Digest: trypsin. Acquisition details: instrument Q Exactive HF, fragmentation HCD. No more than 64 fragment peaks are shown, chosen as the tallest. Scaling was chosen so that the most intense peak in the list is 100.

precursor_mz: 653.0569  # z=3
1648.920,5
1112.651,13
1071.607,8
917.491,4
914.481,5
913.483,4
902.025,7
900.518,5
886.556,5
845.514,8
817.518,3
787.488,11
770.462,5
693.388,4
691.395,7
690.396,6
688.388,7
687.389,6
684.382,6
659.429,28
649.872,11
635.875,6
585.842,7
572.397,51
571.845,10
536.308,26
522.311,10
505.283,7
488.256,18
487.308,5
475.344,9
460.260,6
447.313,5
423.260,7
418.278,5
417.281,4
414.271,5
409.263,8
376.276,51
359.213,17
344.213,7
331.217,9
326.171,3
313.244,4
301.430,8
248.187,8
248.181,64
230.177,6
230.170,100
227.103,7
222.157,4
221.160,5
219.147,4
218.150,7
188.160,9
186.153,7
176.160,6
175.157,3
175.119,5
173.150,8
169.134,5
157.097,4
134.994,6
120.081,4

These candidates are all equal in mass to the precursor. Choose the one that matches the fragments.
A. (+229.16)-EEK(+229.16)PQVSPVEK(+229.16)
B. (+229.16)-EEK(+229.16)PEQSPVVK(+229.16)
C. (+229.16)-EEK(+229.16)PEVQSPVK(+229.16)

C = (+229.16)-EEK(+229.16)PEVQSPVK(+229.16). Totals of matched b and y ions: 6 for A, 10 for B and 16 for C.

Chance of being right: 99%
What each peak is:
376.276 y1
475.344 y2
572.397 y3
659.429 y4
787.488 y5
886.556 y6
1112.651 y8
359.213 b1
488.256 b2
845.514 b3
423.260 b3++
1071.607 b5
536.308 b5++
585.842 b6++
649.872 b7++
693.388 b8++
770.462 y5-NH3
684.382 b8-H2O++
331.217 a1
460.260 a2
817.518 a3
227.103 int(PE)
326.171 int(PEV)
487.308 int(EK(+229.16))
230.170 whole tag